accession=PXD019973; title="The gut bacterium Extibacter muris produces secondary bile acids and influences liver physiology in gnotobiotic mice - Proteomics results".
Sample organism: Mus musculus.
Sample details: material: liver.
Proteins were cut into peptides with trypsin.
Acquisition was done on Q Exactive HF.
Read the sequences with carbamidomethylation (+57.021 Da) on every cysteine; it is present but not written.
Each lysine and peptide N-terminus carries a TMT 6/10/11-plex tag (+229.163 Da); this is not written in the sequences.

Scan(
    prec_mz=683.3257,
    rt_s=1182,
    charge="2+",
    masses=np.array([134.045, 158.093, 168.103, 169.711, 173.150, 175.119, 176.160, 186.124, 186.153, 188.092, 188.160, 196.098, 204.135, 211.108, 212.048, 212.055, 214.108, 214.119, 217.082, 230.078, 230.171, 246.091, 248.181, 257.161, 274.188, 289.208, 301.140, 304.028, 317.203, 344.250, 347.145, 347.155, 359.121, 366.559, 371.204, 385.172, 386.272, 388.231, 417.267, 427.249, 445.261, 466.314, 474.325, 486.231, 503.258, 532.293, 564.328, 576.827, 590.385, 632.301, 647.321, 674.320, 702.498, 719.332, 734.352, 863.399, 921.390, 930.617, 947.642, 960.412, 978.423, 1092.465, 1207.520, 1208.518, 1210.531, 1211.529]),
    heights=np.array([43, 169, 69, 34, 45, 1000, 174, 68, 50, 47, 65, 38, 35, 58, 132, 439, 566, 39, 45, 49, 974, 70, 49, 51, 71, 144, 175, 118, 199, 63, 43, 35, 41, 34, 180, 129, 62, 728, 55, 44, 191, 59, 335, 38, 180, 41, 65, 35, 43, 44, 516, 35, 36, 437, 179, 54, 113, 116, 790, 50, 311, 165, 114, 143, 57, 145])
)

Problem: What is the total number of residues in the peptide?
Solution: The peptide has 10 residues.

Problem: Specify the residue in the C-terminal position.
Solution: R, that is, arginine.

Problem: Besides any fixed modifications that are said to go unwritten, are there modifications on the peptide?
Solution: None to report.

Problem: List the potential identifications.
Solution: SQSDSEDNVR
Probability: 99%
Other possibilities: n/a

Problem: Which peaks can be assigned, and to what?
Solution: 175.119 = y1, 274.188 = y2, 388.231 = y3, 503.258 = y4, 632.301 = y5, 719.332 = y6, 921.390 = y8, 317.203 = b1, 445.261 = b2, 532.293 = b3, 647.321 = b4, 734.352 = b5, 863.399 = b6, 978.423 = b7, 1092.465 = b8, 158.093 = y1-17, 257.161 = y2-17, 371.204 = y3-17, 486.231 = y4-17, 427.249 = b2-18, 960.412 = b7-18, 289.208 = a1, 417.267 = a2, 674.320 = precursor-18(2+), 186.124 = internal NV-28, 214.119 = internal NV, 217.082 = internal SE, 230.078 = internal DN, 359.121 = internal EDN, 230.171 = intact tag

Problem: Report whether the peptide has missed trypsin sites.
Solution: The peptide contains none.